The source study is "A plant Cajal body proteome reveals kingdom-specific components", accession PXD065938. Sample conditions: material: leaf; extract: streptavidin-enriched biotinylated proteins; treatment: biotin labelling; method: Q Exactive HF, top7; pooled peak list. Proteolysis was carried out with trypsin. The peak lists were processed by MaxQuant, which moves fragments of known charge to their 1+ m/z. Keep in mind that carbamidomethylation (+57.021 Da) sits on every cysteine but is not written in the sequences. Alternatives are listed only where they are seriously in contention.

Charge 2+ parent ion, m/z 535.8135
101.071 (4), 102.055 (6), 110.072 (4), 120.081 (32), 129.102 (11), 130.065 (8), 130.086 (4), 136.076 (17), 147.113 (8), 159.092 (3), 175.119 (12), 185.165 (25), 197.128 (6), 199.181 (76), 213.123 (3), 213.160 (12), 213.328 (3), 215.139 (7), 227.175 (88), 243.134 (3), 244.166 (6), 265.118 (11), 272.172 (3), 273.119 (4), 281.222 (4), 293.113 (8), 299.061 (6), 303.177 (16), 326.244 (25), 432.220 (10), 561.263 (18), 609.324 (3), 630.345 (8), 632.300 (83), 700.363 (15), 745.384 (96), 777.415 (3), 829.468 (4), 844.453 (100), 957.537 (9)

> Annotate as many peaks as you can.
175.119 (y1 +R); 303.177 (y2 +Q); 432.220 (y3 +E); 561.263 (y4 +E); 632.300 (y5 +A); 745.384 (y6 +I); 844.453 (y7 +V); 957.537 (y8 +L); 227.175 (b2 +LL); 326.244 (b3 +V); 199.181 (a2); 185.165 (internal-LV-CO); 213.160 (internal-LV); 101.071 (imm(Q)); 102.055 (imm(E))

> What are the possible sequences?
* LLVIAEEQR - 99%

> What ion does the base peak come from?
m/z 844.453 is labelled y7, which refers to the last 7 residues (VIAEEQR), charge 1+.

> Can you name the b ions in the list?
b2 and b3.

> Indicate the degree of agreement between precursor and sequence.
Taking 535.8139 as the calculated m/z, the error equals -0.7 ppm.

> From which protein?
Peptide chain release factor 1, mitochondrial (LOC104238568, A0A1U7XXJ5, Nicotiana sylvestris), residues 386 to 394 (not unique: other genes encoding it, 2).